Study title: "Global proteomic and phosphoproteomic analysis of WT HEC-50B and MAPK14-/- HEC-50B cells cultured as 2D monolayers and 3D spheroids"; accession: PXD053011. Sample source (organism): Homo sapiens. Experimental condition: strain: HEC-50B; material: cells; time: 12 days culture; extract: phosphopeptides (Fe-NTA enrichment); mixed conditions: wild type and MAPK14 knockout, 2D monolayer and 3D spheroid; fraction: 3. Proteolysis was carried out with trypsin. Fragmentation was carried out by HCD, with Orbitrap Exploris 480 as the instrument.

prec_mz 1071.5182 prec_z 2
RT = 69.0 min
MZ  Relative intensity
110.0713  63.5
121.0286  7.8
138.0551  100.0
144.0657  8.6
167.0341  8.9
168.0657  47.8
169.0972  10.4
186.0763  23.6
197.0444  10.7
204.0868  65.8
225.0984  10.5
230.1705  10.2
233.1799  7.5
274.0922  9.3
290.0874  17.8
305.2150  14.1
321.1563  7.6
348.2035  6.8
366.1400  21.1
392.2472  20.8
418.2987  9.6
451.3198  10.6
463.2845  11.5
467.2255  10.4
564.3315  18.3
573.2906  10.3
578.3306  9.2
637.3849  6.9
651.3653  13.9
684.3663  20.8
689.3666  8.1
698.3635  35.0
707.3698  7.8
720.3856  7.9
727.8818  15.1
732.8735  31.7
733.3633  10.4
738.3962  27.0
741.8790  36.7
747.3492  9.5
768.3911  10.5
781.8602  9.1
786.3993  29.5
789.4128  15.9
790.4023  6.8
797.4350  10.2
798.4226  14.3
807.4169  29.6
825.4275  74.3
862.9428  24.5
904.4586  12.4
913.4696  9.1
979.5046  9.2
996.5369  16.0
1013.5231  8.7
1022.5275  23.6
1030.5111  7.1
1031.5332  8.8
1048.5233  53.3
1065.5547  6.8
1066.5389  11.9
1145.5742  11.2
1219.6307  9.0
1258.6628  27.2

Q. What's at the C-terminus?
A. Residue: leucine or isoleucine (L/I).

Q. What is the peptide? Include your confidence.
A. [TMTpro]-SATSSSPGS[Phospho]PLHSLETSL
Match probability: 90%
Lower-ranked matches: [TMTpro]-SATSSSPGS[Phospho]PIHSLETSL 5%

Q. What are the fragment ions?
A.
786.3993  y7
996.5369  y9
392.2472  b1
463.2845  b2
564.3315  b3
651.3653  b4
738.3962  b5
825.4275  b6
979.5046  b8
747.3492  b12^2
768.3911  y7-H2O
1065.5547  y10-H3PO4
1219.6307  y12-H3PO4
720.3856  b5-H2O
807.4169  b6-H2O
1048.5233  b9-H3PO4
1145.5742  b10-H3PO4
1258.6628  b11-H3PO4
698.3635  b12-H3PO4^2
741.8790  b13-H3PO4^2
781.8602  b13-H2O^2
798.4226  b14-H3PO4^2
862.9428  b15-H3PO4^2
913.4696  b16-H3PO4^2
797.4350  a6
1022.5275  precursor-H3PO4^2
225.0984  HS internal
348.2035  PLH internal
467.2255  HSLE internal
110.0713  immonium H
305.2150  intact tag

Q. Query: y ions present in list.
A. y7 and y9.

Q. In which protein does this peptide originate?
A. Plasma membrane calcium-transporting ATPase 1 (ATP2B1, P20020), residues 1203 to 1220 (other genes whose proteins hold it: 1).